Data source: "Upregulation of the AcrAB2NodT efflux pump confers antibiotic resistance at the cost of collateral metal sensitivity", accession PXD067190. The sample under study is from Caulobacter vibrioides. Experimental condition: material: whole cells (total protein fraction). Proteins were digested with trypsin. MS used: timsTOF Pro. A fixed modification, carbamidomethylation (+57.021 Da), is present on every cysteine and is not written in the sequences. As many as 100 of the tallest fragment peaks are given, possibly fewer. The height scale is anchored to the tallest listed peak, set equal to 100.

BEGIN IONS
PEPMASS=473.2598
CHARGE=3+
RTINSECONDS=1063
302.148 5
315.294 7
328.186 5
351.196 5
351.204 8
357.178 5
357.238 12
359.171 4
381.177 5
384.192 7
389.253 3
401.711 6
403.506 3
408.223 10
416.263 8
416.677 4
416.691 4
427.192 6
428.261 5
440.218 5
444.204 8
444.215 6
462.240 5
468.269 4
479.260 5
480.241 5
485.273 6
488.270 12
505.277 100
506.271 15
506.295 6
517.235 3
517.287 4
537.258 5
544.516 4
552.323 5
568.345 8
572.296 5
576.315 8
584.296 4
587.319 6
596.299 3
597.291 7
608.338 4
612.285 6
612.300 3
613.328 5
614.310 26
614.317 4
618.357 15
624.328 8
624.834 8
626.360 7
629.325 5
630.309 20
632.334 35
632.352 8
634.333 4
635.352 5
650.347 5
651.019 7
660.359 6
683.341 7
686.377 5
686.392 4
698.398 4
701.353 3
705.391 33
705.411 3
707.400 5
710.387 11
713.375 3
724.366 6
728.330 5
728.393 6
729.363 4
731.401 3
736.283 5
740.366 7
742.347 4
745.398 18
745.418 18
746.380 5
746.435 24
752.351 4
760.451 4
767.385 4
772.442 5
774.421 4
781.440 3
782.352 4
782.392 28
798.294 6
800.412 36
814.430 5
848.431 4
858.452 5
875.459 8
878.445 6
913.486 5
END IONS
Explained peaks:
int PGF 302.148
y3 351.204
int PGFG 359.171
y4 408.223
int KGEE 444.204
b5 485.273
y5 505.277
b6-H2O 596.299
b6-NH3 597.291
b6 614.317
y6 618.357
y12^2 624.328
y12^2 iso1 624.834
y7 705.391
b7 713.375
b8-H2O 782.392
b8 800.412
b9 913.486
Peptide candidates: {"AVKGEEVSIPGFGK": "99%"}
Molecular formula: C64H104N16O20; Intensity explained: 34%; Bond coverage: 8 of 13; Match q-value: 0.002; Observed mass: 1416.758 Da; Termini: one end was not made by the enzyme; Order not fixed by the main ion series: A1-V2, K3-E5, F12-K14